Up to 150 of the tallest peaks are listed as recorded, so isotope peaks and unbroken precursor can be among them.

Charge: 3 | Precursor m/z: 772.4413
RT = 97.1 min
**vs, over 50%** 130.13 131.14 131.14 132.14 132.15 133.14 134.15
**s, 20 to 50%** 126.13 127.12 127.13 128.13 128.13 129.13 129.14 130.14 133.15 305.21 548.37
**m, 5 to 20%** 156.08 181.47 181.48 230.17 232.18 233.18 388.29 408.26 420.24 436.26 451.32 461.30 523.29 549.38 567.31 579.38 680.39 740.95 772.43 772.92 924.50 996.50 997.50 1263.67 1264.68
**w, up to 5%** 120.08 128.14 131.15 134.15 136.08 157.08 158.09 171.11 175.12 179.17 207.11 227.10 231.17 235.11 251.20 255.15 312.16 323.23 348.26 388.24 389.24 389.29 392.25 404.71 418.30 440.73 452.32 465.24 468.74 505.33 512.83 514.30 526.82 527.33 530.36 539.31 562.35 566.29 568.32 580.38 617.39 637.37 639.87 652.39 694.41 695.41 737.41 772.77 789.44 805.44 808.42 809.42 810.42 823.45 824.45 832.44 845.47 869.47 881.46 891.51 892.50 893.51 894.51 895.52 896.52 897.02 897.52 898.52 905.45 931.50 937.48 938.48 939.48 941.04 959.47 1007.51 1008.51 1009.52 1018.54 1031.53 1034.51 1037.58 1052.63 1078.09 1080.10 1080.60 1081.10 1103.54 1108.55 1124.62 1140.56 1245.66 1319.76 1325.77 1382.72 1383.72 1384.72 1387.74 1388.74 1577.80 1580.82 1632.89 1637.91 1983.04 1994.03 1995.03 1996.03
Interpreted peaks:
* 451.32 = y1 +K[+304.2071]
* 579.38 = y2 +Q
* 694.41 = y3 +D
* 823.45 = y4 +E
* 924.50 = y5 +T
* 1037.58 = y6 +L
* 1263.67 = y8 +PE
* 436.26 = b1 +[+304.2071]-M
* 523.29 = b2 +S
* 1052.63 = b4 +PK[+304.2071]
* 526.82 = b4 2+
* 639.87 = b6 2+ +PE
* 562.35 = y2-NH3
* 805.44 = y4-H2O
* 1245.66 = y8-H2O
* 408.26 = a1
* 617.39 = int. SPK[+304.2071]
* 305.21 = whole tag
* 126.13 = tag reporter
* 127.12 = tag reporter
* 127.13 = tag reporter
* 128.13 = tag reporter
* 128.13 = tag reporter
* 128.14 = tag reporter
* 129.13 = tag reporter
* 129.14 = tag reporter
* 130.13 = tag reporter
* 130.14 = tag reporter
* 131.14 = tag reporter
* 131.14 = tag reporter
* 131.15 = tag reporter
* 132.14 = tag reporter
* 132.15 = tag reporter
* 133.14 = tag reporter
* 133.15 = tag reporter
* 134.15 = tag reporter
* 134.15 = tag reporter
* 452.32 = y1 M+1
* 527.33 = b4 2+ M+1
* 580.38 = y2 M+1
* 695.41 = y3 M+1
* 824.45 = y4 M+1
* 1264.68 = y8 M+1
Ranked matches:
- [+304.2071]-MSPK[+304.2071]PELTEDQK[+304.2071] (confidence 99%)
Mods: a TMTpro tag on the N-terminus, a TMTpro tag on K4 and a TMTpro tag on K12
Chemical formula: C83[13C]21H174N18[15N]6O31S
Theoretical neutral mass: 2314.3024 Da
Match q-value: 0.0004
From protein: Centrin-2 (Cetn2, Q9R1K9)
Residues: 19-30
Order taken from the database: P3-K4, P5-E6

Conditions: Species in the dataset: Homo sapiens and Mus musculus. The sample: run type: fraction series; material: hippocampus; tmt channels: wild type and Crbn knockout mice (4 each); fraction: 7. The peptides come from proteins digested with trypsin. The instrument was Orbitrap Eclipse, and the fragmentation method was HCD.